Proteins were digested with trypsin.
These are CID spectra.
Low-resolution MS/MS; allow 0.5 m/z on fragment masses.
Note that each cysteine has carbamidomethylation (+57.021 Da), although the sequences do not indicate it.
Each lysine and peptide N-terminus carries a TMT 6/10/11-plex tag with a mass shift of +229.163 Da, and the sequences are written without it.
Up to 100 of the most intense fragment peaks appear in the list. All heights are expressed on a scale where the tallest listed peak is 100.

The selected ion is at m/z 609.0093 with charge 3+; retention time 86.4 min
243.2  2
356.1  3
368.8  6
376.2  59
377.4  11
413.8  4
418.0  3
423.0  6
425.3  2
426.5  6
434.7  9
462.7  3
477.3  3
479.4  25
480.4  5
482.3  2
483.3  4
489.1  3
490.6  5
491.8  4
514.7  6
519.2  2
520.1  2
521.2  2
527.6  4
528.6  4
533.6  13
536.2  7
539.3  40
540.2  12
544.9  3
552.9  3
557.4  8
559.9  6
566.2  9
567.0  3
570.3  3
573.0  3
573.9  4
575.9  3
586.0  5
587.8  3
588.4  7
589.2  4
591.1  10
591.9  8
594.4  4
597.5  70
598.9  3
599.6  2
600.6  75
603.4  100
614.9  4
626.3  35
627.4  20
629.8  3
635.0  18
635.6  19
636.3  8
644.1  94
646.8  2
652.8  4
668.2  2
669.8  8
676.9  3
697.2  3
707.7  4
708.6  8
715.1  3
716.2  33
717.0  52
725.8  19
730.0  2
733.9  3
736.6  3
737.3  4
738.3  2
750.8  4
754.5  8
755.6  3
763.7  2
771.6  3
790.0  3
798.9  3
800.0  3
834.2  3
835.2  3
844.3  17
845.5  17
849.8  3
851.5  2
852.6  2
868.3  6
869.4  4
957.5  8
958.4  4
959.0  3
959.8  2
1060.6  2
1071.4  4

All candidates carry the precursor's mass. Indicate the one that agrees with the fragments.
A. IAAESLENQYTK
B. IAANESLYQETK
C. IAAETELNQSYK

C = IAAETELNQSYK.

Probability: 99%
What each peak is: 376.2 (y1), 539.3 (y2), 626.3 (y3), 754.5 (y4), 434.7 (y5²⁺), 844.3 (b6), 957.5 (b7), 479.4 (b7²⁺), 600.6 (b9²⁺), 644.1 (b10²⁺), 725.8 (b11²⁺), 597.5 (y8-H2O²⁺), 635.0 (b10-H2O²⁺), 377.4 (y1 13C), 540.2 (y2 13C), 755.6 (y4 13C), 958.4 (b7 13C)